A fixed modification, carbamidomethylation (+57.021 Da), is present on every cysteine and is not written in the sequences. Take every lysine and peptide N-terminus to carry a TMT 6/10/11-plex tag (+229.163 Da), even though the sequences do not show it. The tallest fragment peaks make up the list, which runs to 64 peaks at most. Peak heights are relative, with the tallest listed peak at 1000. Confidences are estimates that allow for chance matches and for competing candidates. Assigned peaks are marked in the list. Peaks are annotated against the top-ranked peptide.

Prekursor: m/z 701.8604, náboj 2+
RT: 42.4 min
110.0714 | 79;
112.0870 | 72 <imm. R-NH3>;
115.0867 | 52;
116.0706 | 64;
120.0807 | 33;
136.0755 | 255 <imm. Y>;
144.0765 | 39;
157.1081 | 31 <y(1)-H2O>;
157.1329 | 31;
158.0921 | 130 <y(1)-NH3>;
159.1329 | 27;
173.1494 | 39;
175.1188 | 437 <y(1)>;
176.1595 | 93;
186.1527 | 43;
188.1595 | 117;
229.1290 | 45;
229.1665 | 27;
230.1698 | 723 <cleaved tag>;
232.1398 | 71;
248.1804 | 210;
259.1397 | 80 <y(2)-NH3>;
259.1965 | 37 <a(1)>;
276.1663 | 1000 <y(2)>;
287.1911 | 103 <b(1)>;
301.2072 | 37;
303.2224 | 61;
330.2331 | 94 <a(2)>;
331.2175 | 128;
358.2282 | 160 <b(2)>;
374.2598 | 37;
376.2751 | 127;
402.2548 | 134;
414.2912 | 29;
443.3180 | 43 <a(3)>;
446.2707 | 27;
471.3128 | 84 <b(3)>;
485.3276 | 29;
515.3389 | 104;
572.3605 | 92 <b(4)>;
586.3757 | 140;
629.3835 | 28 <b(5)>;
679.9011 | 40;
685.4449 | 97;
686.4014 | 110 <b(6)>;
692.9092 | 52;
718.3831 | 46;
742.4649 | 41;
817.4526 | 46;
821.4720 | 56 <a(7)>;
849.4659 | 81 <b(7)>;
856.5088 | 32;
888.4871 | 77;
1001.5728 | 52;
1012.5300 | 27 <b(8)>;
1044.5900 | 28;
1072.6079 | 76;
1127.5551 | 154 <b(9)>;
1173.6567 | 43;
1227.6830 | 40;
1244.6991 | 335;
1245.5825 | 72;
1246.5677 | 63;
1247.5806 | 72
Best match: GALTGGYYDTR
Probability correct: 99%
Competing matches: -
Formula: C59[13C]4H96N15[15N]O20; Cleavages seen: 10 of 10; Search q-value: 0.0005; Protein: Structural maintenance of chromosomes protein (SMC3, A0A669ERU6); Taxon: Oreochromis niloticus; Observed mass: 1401.706 Da; Order not shown by the fragments: none

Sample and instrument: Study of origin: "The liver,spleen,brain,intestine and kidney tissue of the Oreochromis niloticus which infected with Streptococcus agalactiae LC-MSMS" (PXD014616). The origin of the sample is Oreochromis niloticus niloticus. Proteolysis was carried out with trypsin. Instrument: Q Exactive; fragmentation: HCD.